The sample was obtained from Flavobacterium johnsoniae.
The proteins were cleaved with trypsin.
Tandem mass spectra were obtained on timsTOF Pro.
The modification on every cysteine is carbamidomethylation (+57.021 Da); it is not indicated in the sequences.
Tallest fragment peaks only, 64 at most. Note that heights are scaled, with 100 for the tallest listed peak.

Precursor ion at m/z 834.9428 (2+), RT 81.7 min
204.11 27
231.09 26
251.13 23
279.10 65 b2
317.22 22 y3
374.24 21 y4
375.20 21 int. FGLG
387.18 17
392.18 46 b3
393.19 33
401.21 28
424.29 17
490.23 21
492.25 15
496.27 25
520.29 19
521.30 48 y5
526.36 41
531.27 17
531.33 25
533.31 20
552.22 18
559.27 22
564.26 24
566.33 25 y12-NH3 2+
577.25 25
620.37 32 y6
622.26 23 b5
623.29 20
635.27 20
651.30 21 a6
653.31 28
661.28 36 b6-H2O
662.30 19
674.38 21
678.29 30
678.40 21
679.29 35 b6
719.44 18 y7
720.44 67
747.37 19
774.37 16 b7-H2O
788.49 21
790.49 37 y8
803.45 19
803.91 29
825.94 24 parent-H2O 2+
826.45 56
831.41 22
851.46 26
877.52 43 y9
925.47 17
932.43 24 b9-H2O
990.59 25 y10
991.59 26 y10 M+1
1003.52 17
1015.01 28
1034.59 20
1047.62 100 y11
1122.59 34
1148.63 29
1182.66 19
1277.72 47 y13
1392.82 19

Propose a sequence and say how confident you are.
DYIETGLSAVVFGLGK
Confidence in the match: 0.99